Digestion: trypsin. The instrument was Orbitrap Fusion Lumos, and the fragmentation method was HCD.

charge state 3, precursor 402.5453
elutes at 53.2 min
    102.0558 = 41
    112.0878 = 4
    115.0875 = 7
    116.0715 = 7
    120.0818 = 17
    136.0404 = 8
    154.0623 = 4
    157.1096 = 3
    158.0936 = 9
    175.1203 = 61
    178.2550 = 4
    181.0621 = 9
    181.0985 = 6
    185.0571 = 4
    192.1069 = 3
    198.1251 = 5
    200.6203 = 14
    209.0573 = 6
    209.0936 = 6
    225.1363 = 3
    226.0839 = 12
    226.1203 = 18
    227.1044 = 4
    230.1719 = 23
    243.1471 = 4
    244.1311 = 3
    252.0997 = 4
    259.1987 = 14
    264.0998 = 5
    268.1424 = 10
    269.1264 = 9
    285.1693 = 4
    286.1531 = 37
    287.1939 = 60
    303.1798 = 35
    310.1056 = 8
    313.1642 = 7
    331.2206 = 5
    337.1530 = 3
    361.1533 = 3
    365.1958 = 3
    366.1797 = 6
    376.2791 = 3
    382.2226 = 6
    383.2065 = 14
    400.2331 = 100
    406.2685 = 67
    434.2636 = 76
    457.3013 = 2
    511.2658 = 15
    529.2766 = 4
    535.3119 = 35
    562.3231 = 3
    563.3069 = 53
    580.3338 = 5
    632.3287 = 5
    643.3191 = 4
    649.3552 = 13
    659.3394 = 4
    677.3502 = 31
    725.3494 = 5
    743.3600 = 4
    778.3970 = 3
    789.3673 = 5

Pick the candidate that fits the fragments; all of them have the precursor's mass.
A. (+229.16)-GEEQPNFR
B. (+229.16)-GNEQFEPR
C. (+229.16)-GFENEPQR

C, which is (+229.16)-GFENEPQR. Looking at matched b and y ions, we get 2 for A, 2 for B and 10 for C.

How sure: 0.99
Labelled peaks: {"imm(E)": 102.06, "imm(R-NH3)": 112.09, "imm(F)": 120.08, "y1-H2O": 157.11, "y1-NH3": 158.09, "y1": 175.12, "y3-NH3++": 192.11, "int(PQ-CO)": 198.13, "y3++": 200.62, "int(EP-H2O)": 209.09, "int(PQ)": 226.12, "int(EP)": 227.10, "cleaved tag": 230.17, "a1": 259.20, "y2-H2O": 285.17, "y2-NH3": 286.15, "b1": 287.19, "y2": 303.18, "y3-H2O": 382.22, "y3-NH3": 383.21, "y3": 400.23, "a2": 406.27, "b2": 434.26, "y4-H2O": 511.27, "y4": 529.28, "a3": 535.31, "b3": 563.31, "y5": 643.32, "a4": 649.36, "b4-H2O": 659.34, "b4": 677.35, "b5-NH3": 789.37}